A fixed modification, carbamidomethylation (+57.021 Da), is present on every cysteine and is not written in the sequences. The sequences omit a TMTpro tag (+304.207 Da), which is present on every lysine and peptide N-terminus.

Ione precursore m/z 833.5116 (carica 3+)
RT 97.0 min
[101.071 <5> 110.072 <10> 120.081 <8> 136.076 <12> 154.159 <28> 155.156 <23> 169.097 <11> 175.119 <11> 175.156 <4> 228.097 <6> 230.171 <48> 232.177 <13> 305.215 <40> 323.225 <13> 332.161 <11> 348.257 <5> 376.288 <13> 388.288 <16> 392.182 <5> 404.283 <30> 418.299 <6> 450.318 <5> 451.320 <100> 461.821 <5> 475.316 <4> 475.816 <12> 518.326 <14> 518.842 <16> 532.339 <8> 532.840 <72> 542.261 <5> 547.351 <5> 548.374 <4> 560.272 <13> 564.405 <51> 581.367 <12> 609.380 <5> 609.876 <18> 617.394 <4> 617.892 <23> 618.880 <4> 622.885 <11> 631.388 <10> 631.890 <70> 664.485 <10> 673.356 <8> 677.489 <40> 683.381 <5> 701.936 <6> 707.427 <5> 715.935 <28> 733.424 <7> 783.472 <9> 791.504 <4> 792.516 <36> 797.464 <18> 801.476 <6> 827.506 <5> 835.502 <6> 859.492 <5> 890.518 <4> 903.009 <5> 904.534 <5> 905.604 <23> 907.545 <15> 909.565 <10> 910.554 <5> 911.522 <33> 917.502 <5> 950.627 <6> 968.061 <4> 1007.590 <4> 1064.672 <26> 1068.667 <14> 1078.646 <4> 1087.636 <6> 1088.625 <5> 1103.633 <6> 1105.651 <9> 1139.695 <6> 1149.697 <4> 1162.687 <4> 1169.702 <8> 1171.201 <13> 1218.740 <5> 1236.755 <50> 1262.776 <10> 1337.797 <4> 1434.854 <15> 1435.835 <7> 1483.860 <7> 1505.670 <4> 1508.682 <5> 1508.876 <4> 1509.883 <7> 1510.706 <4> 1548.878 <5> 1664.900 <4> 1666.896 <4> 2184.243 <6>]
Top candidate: VNKNPTPAYLDLLK
Probability: 99%
PTMs: only the fixed ones | Monoisotopic mass: 2497.5090 Da | Error: +1.6 ppm | Backbone bonds with an ion: 13 of 13 | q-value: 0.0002 | Species: Homo sapiens | Neutral mass: 2497.513 Da | Order not shown by the fragments: none
Fragment matches: 451.320 y1 +K, 564.405 y2 +L, 677.489 y3 +L, 792.516 y4 +D, 905.604 y5 +L, 1068.667 y6 +Y, 1139.695 y7 +A, 1236.755 y8 +P, 618.880 y8^2, 1337.797 y9 +T, 1434.854 y10 +P, 404.283 b1 +V, 518.326 b2 +N, 950.627 b3 +K, 475.816 b3^2, 1064.672 b4 +N, 532.840 b4^2, 581.367 b5^2 +P, 1262.776 b6 +T, 631.890 b6^2, 715.935 b8^2 +PA, 797.464 b9^2 +Y, 911.522 b11^2 +LD, 968.061 b12^2 +L, 1218.740 y8-H2O, 609.876 y8-H2O^2, 622.885 b6-H2O^2, 707.427 b8-NH3^2, 903.009 b11-NH3^2, 376.288 a1, 827.506 p-H2O^3, 169.097 int PA, 332.161 int PAY, 392.182 int YLD, 547.351 int NK, 560.272 int PAYLD, 673.356 int PAYLDL, 136.076 imm. Y, 305.215 cleaved tag

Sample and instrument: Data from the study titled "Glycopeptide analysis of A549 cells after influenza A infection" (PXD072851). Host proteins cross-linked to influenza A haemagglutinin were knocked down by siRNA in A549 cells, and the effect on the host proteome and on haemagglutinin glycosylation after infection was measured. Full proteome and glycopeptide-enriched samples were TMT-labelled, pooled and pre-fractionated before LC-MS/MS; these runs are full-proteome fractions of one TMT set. Sample conditions: organism: Homo sapiens; influenza A virus; strain: A549; material: cells; fraction: F13. The protease here was trypsin. Spectra were acquired by HCD fragmentation.